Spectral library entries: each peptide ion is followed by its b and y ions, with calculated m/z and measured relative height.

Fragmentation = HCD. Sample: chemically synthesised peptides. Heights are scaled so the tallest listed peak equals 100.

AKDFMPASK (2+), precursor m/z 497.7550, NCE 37
147.113 8 y1
200.139 11 b2
234.145 27 y2
305.182 7 y3
315.166 8 b3
402.235 100 y4
462.235 8 b4
533.275 13 y5
593.275 3 b5
680.344 10 y6
690.328 2 b6
795.371 29 y7

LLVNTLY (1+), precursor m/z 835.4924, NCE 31
182.081 5 y1
227.175 100 b2
295.165 25 y2
326.244 27 b3
396.213 4 y3
440.287 16 b4
510.256 4 y4
541.334 41 b5
654.419 10 b6

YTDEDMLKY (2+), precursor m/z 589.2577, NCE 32
182.081 26 y1
265.118 44 b2
310.176 100 y2
380.145 8 b3
423.260 19 y3
509.188 2 b4
554.301 9 y4
624.215 6 b5
669.328 8 y5
755.255 2 b6
798.370 10 y6
913.397 39 y7
996.434 4 b8
1014.445 34 y8

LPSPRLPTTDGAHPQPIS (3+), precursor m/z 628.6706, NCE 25
106.050 15 y1
110.071 2 immonium H
211.144 22 b2
298.176 5 b3
316.187 27 y3
431.761 4 b8^2
482.285 2 b9^2
539.798 4 b10^2
541.298 10 y5
672.357 20 b13^2
720.883 1 b14^2
749.394 4 y7
784.913 100 b15^2
793.918 14 y15^2
806.416 2 y8
833.439 12 b16^2
837.434 27 y16^2
885.960 24 y17^2
889.981 27 b17^2
921.442 2 y9
1022.490 1 y10
1206.648 2 b12

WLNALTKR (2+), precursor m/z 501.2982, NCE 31
175.119 11 y1
300.171 12 b2
303.214 2 y2
351.716 6 y6^2
404.262 8 y3
408.259 9 y7^2
414.214 4 b3
485.251 2 b4
517.346 12 y4
588.383 19 y5
702.426 100 y6
815.510 27 y7

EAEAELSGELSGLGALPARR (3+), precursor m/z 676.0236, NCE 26
201.087 19 b2
330.130 13 b3
499.299 3 y10^2
555.841 3 y11^2
620.362 3 y12^2
648.873 52 y13^2
692.389 100 y14^2
748.931 77 y15^2
813.452 48 y16^2
848.971 39 y17^2
913.492 23 y18^2

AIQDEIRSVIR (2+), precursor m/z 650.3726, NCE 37
175.119 100 y1
185.128 19 b2
288.203 9 y2
313.187 8 b3
315.706 3 y5^2
372.248 48 y6^2
387.271 7 y3
428.214 3 b4
436.769 73 y7^2
474.303 32 y4
494.283 9 y8^2
557.257 6 b5
558.312 15 y9^2
614.854 9 y10^2
743.489 2 y6
826.442 8 b7
872.531 3 y7
913.474 10 b8
987.558 4 y8
1012.542 23 b9
1115.617 4 y9
1125.626 20 b10

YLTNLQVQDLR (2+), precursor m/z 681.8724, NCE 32
175.119 53 y1
277.155 47 b2
288.203 79 y2
378.202 6 b3
403.230 18 y3
436.253 6 y7^2
531.289 41 y4
605.329 12 b5
630.357 53 y5
758.416 88 y6
832.456 44 b7
871.500 38 y7
960.515 56 b8
985.543 44 y8
1086.590 100 y9
1199.674 6 y10

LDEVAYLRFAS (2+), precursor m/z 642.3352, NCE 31
106.050 2 y1
177.087 2 y2
229.118 58 b2
324.155 1 y3
358.161 58 b3
457.229 9 b4
480.257 16 y4
480.761 4 b8^2
528.266 5 b5
593.341 26 y5
691.330 2 b6
756.404 52 y6
827.441 100 y7
926.509 28 y8
960.515 6 b8
1055.552 18 y9
1107.583 2 b9
1170.579 12 y10

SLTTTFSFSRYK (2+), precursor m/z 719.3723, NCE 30
147.113 10 y1
201.123 59 b2
302.171 26 b3
310.176 8 y2
403.219 2 b4
466.277 5 y3
467.743 7 y7^2
518.267 19 y8^2
553.309 22 y4
568.790 30 y9^2
619.314 86 y10^2
675.856 11 y11^2
700.378 32 y5
787.410 93 y6
934.478 100 y7
1035.526 85 y8
1128.568 8 b10
1136.573 57 y9
1237.621 58 y10
1291.632 2 b11

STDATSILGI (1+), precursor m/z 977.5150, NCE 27
302.207 37 y3
304.114 20 b3
375.151 40 b4
476.199 77 b5
563.231 71 b6
676.315 100 b7
789.399 60 b8
846.420 29 b9